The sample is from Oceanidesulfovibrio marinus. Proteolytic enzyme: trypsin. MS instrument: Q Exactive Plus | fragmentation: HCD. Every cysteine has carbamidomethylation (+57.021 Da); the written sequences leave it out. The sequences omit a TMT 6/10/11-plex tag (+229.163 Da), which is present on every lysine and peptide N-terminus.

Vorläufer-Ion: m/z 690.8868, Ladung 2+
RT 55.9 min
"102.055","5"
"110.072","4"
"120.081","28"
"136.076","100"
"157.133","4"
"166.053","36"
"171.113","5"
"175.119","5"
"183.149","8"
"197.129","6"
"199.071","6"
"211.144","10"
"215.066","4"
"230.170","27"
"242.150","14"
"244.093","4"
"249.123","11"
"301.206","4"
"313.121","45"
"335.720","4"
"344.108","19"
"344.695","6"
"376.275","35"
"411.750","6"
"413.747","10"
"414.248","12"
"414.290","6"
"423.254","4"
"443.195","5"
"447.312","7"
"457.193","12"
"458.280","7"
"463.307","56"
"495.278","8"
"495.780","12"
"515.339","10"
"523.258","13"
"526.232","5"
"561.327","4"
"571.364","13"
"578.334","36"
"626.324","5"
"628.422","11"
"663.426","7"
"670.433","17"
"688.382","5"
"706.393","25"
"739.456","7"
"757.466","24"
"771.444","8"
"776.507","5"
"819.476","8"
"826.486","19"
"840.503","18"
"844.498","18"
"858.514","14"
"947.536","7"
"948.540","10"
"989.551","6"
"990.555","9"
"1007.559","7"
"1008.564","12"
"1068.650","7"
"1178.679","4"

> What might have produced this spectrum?
VELVSTPLFM(+15.99) 0.99

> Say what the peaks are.
E immonium 102.055
F immonium 120.081
y1 166.053
cleaved tag 230.170
y2-CH4SO 249.123
y2 313.121
b2 458.280
y4 523.258
b3 571.364
b4 670.433
b5-H2O 739.456
b5 757.466
b6-H2O 840.503
b6 858.514
b8 1068.650

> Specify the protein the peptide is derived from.
Transmembrane protein (Alph_Pro_TM) (E8L03_12550, A0ABX6NHS3), residues 206 to 215; the same sequence is also encoded elsewhere (other genes: 2).

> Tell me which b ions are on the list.
b2, b3, b4, b5, b6 and b8.